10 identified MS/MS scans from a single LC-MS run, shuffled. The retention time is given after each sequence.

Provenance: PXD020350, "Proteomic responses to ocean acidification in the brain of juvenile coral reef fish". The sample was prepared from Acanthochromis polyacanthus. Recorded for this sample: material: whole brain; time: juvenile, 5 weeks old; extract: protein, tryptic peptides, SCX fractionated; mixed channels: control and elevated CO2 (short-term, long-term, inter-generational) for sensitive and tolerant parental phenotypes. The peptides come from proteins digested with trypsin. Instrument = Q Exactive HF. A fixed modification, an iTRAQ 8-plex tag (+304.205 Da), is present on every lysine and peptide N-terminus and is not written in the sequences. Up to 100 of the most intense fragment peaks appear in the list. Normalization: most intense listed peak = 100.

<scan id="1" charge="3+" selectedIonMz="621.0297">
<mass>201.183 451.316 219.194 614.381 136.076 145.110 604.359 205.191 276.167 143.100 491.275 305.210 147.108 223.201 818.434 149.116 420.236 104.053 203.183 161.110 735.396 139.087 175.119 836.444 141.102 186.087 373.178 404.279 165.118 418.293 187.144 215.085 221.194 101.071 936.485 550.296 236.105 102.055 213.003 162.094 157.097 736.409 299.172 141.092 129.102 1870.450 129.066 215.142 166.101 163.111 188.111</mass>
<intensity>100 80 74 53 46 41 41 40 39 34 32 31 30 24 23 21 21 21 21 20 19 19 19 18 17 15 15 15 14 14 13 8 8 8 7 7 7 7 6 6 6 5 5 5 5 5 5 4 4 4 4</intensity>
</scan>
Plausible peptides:
#1 DAIMTIGQLYK: secure, 99%
Annotation:
451.316 y1
614.381 y2
420.236 b1
491.275 b2
604.359 b3
735.396 b4
836.444 b5
818.434 b5-H2O
299.172 int(IGQ)
101.071 imm. Q
104.053 imm. M
136.076 imm. Y
305.210 cleaved tag
Retention time: 31.2 min

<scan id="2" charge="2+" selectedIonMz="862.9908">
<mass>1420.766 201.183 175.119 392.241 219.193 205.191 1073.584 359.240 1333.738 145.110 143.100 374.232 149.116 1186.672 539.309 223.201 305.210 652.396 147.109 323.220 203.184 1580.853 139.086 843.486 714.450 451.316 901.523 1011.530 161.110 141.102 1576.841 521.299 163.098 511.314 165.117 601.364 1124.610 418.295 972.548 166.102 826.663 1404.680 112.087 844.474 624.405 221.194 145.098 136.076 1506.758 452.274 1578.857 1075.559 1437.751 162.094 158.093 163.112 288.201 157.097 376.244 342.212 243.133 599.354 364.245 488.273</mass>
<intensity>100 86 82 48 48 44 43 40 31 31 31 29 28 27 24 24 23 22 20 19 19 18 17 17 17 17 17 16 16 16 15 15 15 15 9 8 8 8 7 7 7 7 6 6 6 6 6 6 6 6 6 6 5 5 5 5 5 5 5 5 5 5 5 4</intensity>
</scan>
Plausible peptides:
#1 SFITEEILEALR: secure, 99%
Annotation:
175.119 y1
288.201 y2
359.240 y3
488.273 y4
601.364 y5
714.450 y6
843.486 y7
972.548 y8
1073.584 y9
1186.672 y10
1333.738 y11
392.241 b1
539.309 b2
652.396 b3
1011.530 b6
1124.610 b7
1437.751 b10
158.093 y1-NH3
342.212 y3-NH3
521.299 b2-H2O
364.245 a1
511.314 a2
624.405 a3
112.087 imm. R-NH3
305.210 cleaved tag
Retention time: 43.8 min

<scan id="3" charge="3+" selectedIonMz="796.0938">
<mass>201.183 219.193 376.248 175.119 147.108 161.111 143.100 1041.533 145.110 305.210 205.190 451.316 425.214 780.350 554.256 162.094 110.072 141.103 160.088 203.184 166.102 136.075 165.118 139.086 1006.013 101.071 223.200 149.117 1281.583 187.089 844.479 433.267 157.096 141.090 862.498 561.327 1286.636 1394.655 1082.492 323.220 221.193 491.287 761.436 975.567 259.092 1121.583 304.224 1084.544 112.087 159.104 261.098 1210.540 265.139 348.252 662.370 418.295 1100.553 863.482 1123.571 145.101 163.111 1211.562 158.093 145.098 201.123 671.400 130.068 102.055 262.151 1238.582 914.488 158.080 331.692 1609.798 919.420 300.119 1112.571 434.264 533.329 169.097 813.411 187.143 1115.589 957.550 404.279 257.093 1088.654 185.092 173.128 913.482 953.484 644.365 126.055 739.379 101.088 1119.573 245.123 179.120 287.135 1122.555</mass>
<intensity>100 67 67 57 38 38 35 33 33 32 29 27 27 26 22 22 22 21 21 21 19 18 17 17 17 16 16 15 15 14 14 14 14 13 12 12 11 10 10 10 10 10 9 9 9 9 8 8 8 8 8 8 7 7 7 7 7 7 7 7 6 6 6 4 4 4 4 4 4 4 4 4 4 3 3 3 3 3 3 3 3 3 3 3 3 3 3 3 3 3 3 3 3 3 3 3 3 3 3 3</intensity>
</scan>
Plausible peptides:
#1 AGQTVTIIAQYRPEEYSR: secure, 99%
Annotation:
175.119 y1
262.151 y2
425.214 y3
554.256 y4
780.350 y6
813.411 y13++
913.482 y15++
1006.013 y17++
376.248 b1
433.267 b2
561.327 b3
662.370 b4
761.436 b5
862.498 b6
975.567 b7
1088.654 b8
158.093 y1-NH3
245.123 y2-NH3
919.420 y7-NH3
1082.492 y8-NH3
1210.540 y9-NH3
1281.583 y10-NH3
1394.655 y11-NH3
644.365 b4-H2O
844.479 b6-H2O
957.550 b7-H2O
348.252 a1
533.329 a3
287.135 int(GQT)
101.071 imm. Q
102.055 imm. E
112.087 imm. R-NH3
136.075 imm. Y
305.210 cleaved tag
Retention time: 25.3 min

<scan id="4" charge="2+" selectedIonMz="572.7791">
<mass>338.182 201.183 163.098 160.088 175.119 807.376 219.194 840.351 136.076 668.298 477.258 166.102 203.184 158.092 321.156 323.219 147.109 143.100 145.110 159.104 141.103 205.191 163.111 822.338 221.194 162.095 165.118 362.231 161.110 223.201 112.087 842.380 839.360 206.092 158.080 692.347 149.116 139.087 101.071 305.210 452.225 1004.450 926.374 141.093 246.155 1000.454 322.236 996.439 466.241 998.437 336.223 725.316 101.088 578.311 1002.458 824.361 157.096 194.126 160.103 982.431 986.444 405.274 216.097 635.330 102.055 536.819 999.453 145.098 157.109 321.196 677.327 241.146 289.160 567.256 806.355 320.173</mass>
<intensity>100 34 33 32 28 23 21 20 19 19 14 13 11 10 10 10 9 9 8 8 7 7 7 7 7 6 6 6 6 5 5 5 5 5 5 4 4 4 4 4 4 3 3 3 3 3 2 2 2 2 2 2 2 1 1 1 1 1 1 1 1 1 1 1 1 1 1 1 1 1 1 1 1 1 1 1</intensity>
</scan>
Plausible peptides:
#1 GDTGGDYR: secure, 99%
Annotation:
175.119 y1
338.182 y2
567.256 y5
668.298 y6
362.231 b1
477.258 b2
578.311 b3
635.330 b4
692.347 b5
807.376 b6
157.109 y1-H2O
158.092 y1-NH3
320.173 y2-H2O
321.156 y2-NH3
216.097 int(TGG)
112.087 imm. R-NH3
136.076 imm. Y
305.210 cleaved tag
Retention time: 7.0 min

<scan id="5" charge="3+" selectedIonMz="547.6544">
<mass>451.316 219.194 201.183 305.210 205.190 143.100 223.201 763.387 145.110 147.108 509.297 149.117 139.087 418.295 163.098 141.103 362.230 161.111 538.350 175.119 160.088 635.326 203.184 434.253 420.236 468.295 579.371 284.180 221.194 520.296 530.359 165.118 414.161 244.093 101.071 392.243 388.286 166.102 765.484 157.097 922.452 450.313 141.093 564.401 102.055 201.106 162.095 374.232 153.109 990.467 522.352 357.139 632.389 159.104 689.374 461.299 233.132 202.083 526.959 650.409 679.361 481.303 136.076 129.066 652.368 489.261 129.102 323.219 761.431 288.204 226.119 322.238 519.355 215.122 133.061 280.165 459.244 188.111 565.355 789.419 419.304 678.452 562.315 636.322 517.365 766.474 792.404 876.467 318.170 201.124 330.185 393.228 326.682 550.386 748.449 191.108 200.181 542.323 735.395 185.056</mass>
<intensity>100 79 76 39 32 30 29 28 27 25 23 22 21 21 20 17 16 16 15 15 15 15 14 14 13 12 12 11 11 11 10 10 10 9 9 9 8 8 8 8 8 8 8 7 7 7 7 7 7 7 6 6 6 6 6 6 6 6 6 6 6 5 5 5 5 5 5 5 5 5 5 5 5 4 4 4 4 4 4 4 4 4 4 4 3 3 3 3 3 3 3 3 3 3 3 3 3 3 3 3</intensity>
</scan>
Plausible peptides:
#1 SQDQISNIK: secure, 99%
Annotation:
451.316 y1
564.401 y2
678.452 y3
765.484 y4
392.243 b1
520.296 b2
635.326 b3
763.387 b4
876.467 b5
748.449 y4-NH3
374.232 y4-H2O++
735.395 a4
101.071 imm. Q
305.210 cleaved tag
Retention time: 15.6 min

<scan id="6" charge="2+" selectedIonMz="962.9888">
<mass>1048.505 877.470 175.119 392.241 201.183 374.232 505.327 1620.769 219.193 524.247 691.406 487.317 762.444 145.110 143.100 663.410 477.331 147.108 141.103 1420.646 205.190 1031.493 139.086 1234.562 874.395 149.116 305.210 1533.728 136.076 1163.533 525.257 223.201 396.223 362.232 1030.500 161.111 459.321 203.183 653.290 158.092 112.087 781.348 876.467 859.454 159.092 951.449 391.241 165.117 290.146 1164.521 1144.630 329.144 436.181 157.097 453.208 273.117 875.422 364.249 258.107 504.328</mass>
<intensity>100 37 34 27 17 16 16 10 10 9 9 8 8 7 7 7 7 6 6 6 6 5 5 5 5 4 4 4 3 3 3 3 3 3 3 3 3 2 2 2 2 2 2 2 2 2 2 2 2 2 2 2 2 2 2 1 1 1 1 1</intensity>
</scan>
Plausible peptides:
#1 SLWADPGIQEAYDR: secure, 99%
Annotation:
175.119 y1
290.146 y2
453.208 y3
524.247 y4
653.290 y5
781.348 y6
951.449 y8
1048.505 y9
1163.533 y10
1234.562 y11
1420.646 y12
1533.728 y13
392.241 b1
505.327 b2
691.406 b3
762.444 b4
877.470 b5
1144.630 b8
158.092 y1-NH3
273.117 y2-NH3
436.181 y3-NH3
1030.500 y9-H2O
487.317 b2-H2O
859.454 b5-H2O
364.249 a1
477.331 a2
663.410 a3
258.107 int(QE)
329.144 int(QEA)
396.223 int(PGIQ)
112.087 imm. R-NH3
136.076 imm. Y
159.092 imm. W
305.210 cleaved tag
Retention time: 29.0 min

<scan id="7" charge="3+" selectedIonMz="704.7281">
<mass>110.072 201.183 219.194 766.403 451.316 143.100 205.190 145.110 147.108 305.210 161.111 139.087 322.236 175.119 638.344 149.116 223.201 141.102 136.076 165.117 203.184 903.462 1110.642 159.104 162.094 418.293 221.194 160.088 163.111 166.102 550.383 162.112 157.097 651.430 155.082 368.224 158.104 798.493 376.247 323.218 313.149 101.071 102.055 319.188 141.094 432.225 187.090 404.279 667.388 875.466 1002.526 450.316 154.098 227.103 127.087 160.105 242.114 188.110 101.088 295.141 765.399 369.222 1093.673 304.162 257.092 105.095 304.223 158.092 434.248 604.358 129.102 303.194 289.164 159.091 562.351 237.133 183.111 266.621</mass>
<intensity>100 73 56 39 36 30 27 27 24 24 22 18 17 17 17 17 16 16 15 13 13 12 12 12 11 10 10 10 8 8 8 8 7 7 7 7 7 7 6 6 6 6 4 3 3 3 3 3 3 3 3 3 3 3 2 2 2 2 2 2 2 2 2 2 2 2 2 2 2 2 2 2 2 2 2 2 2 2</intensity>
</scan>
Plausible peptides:
#1 FADQHVPGSAFTVK: secure, 98%
Annotation:
451.316 y1
550.383 y2
651.430 y3
798.493 y4
1110.642 y8
638.344 b3
766.403 b4
903.462 b5
1002.526 b6
875.466 a5
242.114 int(PGS)
313.149 int(PGSA)
101.071 imm. Q
110.072 imm. H
305.210 cleaved tag
Retention time: 23.1 min

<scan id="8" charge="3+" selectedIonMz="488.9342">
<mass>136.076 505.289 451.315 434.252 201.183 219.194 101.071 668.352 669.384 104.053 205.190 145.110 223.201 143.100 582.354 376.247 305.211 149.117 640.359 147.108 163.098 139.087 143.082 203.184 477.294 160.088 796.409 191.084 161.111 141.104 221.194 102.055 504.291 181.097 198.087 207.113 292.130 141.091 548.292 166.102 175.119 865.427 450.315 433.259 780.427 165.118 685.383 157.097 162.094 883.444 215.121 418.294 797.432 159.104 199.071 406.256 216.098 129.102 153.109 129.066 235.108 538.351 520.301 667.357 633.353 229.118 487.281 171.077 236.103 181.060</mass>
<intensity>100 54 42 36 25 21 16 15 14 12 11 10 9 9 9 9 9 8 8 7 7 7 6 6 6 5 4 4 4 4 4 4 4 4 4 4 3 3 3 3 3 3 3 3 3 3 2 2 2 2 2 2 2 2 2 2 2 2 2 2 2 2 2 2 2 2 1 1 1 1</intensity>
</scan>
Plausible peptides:
#1 EAYQSMK: secure, 99%
Annotation:
451.315 y1
582.354 y2
669.384 y3
434.252 b1
505.289 b2
668.352 b3
796.409 b4
883.444 b5
487.281 b2-H2O
865.427 b5-H2O
406.256 a1
477.294 a2
640.359 a3
198.087 int(QS-H2O)
207.113 int(AY-CO)
216.098 int(QS)
235.108 int(AY)
101.071 imm. Q
102.055 imm. E
104.053 imm. M
136.076 imm. Y
305.211 cleaved tag
Retention time: 14.3 min

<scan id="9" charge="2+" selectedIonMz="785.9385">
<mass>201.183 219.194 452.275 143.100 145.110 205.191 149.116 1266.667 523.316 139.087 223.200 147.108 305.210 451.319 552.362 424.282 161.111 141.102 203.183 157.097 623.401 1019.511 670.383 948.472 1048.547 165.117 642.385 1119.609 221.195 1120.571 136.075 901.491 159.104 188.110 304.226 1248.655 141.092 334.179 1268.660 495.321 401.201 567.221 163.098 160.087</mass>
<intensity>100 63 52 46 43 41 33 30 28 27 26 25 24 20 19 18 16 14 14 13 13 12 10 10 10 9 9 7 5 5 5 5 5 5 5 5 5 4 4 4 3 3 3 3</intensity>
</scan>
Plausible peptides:
#1 FAFDYATK: secure, 99%
Annotation:
451.319 y1
552.362 y2
623.401 y3
901.491 y5
1048.547 y6
1119.609 y7
452.275 b1
523.316 b2
670.383 b3
948.472 b5
1019.511 b6
1120.571 b7
424.282 a1
495.321 a2
642.385 a3
136.075 imm. Y
305.210 cleaved tag
Retention time: 26.3 min

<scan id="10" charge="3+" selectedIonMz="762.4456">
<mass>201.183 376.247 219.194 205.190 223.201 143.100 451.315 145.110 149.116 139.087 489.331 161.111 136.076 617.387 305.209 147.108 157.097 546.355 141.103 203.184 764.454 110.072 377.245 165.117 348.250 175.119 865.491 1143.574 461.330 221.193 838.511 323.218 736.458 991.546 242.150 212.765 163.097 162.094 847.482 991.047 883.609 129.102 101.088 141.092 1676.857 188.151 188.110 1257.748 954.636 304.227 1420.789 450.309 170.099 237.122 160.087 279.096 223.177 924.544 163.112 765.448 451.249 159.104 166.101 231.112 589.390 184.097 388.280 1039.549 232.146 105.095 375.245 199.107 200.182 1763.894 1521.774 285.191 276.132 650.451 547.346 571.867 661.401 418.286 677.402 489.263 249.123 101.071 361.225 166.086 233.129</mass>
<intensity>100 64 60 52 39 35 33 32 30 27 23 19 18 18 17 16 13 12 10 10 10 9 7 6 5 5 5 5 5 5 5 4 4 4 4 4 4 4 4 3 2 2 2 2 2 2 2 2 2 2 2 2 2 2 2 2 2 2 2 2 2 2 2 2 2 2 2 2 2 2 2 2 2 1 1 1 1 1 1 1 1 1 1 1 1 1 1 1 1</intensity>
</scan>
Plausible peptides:
#1 AIGAFTYDSTAKK: secure, 99%
Annotation:
451.315 y1
883.609 y2
954.636 y3
571.867 y5++
1257.748 y6
376.247 b1
489.331 b2
546.355 b3
617.387 b4
764.454 b5
865.491 b6
847.482 b6-H2O
348.250 a1
461.330 a2
589.390 a4
736.458 a5
242.150 int(IGA)
276.132 int(GAF)
136.076 imm. Y
305.209 cleaved tag
Retention time: 20.9 min